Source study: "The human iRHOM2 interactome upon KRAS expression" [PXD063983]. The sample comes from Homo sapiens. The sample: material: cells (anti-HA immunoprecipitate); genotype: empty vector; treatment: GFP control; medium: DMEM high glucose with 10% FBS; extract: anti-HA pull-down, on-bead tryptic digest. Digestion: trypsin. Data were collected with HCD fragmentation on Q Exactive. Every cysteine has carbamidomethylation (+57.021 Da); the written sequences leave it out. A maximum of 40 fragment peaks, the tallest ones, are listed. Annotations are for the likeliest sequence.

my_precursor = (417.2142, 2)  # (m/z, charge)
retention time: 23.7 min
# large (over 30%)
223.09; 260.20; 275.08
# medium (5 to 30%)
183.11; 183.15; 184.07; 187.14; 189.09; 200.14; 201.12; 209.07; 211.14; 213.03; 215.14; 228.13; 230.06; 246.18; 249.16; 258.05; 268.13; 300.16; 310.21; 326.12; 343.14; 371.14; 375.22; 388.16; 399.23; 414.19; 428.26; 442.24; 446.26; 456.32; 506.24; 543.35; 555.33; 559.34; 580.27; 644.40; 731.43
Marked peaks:
y2 +IK: 260.20
y3 +D: 375.22
y4 +A: 446.26
y5 +I: 559.34
b2 +CN: 275.08
b3 +I: 388.16
b2-NH3: 258.05
b3-NH3: 371.14
internal-IAD: 300.16
Sequences that fit:
#1 CNIADIK (prob. 0.95)
Modified residues: only the fixed ones | Molecular formula: C34H60N10O12S | Precursor mass error: +3.1 ppm | Share of listed intensity explained: 29% | Taxon: Homo sapiens | Measured neutral mass: 832.414 Da
Apparently also in the isolation window: TSTSPIVK (2+), giving b2 189.09, y2 246.18, y4 456.32, y5 543.35, y6 644.40, y7 731.43